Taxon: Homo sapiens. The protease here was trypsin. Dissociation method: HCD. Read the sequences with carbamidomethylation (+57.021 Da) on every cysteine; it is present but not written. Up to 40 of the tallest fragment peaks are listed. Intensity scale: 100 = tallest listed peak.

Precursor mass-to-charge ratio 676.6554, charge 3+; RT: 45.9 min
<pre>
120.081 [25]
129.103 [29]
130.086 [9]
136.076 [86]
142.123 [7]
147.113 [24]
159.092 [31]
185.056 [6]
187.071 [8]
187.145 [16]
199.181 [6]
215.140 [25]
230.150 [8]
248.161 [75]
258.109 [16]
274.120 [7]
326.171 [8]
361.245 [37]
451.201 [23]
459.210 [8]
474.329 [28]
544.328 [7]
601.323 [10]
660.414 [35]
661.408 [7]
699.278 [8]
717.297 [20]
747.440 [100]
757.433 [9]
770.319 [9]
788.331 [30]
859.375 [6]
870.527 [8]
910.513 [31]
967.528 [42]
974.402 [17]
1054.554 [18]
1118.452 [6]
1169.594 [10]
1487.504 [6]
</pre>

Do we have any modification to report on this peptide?
Yes, list deamidation on N9.

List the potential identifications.
ITEDEEAAN(deam)SGYSWLITK [secure]

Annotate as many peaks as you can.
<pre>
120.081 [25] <?>
129.103 [29] <y1-18>
130.086 [9] <y1-17>
136.076 [86] <immonium Y>
142.123 [7] <?>
147.113 [24] <y1>
159.092 [31] <immonium W>
185.056 [6] <?>
187.071 [8] <int(AN(deam))>
187.145 [16] <a2>
199.181 [6] <?>
215.140 [25] <b2>
230.150 [8] <y2-18>
248.161 [75] <y2>
258.109 [16] <int(AAN(deam))>
274.120 [7] <int(SW)>
326.171 [8] <b3-18>
361.245 [37] <y3>
451.201 [23] <?>
459.210 [8] <b4>
474.329 [28] <y4>
544.328 [7] <?>
601.323 [10] <?>
660.414 [35] <y5>
661.408 [7] <?>
699.278 [8] <b6-18>
717.297 [20] <b6>
747.440 [100] <y6>
757.433 [9] <?>
770.319 [9] <b7-18>
788.331 [30] <b7>
859.375 [6] <b8>
870.527 [8] <?>
910.513 [31] <y7>
967.528 [42] <y8>
974.402 [17] <b9>
1054.554 [18] <y9>
1118.452 [6] <b11>
1169.594 [10] <y10>
1487.504 [6] <?>
</pre>

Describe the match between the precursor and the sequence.
Since the calculated m/z is 676.6530, the error works out to +3.6 ppm.

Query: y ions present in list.
y1, y2, y3, y4, y5, y6, y7, y8, y9 and y10.

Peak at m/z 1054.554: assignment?
That's y9 at m/z 1054.554, in other words the last 9 residues (SGYSWLITK), charge 1+.

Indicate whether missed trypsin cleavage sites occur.
It has none.